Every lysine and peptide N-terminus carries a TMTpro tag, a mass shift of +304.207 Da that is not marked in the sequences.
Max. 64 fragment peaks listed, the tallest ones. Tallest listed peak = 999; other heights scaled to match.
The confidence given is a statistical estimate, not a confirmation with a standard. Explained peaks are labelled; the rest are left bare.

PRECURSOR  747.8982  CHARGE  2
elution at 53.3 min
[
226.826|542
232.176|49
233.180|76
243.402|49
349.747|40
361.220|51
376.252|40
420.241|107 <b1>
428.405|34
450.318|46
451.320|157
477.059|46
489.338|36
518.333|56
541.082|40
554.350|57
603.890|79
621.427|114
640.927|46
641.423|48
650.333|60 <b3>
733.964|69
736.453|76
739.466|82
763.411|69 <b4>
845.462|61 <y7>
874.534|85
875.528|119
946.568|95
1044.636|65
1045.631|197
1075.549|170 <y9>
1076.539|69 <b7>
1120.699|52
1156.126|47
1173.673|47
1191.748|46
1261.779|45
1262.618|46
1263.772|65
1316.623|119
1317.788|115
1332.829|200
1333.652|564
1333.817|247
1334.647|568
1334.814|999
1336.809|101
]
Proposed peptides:
1. DTELQGQMLR	90%
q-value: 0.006
Protein: Uncharacterized protein (Bd0413, Q6MQP7)
Protein positions: 223-232
Precursor neutral mass: 1493.782 Da
Order taken from the database: T2-E3, Q5-Q7, M8-R10

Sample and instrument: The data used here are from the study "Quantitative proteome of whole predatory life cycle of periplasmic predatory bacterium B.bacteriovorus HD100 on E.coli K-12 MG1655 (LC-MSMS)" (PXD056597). Species: Bdellovibrio bacteriovorus HD100. Sample conditions: strain: HD100 and K-12 MG1655; material: cell pellet; genotype: wild type; medium: Ca/HEPES buffer. Enzyme: trypsin. Spectrometer: Orbitrap Fusion Lumos.